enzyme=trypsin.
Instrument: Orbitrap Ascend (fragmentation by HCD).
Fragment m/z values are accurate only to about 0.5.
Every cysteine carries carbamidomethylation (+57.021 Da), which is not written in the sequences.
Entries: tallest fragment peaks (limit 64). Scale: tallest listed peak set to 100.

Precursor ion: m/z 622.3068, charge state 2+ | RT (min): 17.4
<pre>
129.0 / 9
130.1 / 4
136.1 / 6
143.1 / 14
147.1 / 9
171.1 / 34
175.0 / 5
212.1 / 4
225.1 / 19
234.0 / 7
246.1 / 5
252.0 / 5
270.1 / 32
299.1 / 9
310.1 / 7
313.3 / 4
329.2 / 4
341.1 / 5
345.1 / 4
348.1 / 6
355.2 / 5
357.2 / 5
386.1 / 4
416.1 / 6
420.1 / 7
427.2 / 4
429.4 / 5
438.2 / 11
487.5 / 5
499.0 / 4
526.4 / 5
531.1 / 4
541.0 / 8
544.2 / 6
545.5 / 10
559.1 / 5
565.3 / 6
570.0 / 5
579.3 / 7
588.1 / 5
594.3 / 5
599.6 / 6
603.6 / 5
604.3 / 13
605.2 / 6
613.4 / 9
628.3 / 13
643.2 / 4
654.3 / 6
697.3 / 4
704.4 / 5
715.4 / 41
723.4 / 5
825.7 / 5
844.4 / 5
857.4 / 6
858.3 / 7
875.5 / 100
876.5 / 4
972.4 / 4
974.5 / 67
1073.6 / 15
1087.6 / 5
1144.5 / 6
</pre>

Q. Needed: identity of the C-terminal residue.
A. R = arginine.

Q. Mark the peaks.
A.
| m/z | ion |
|---|---|
| 299.1 | y2 |
| 427.2 | y3 |
| 541.0 | y4 |
| 628.3 | y5 |
| 715.4 | y6 |
| 875.5 | y7 |
| 438.2 | y7^2+ |
| 974.5 | y8 |
| 1073.6 | y9 |
| 1144.5 | y10 |
| 171.1 | b2 |
| 270.1 | b3 |
| 697.3 | y6-H2O |
| 857.4 | y7-H2O |
| 143.1 | a2 |
| 341.1 | a4 |
| 613.4 | precursor-H2O^2+ |
| 876.5 | y7 isotope |

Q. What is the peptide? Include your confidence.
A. VAVVCSSNQNR[Label:13C(6)15N(4)]
Conf.: 99%

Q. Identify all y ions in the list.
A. y2, y3, y4, y5, y6, y7, y8, y9 and y10.

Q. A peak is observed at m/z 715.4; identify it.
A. Peak m/z 715.4 -> y6: the last 6 residues (SSNQNR), charge 1+.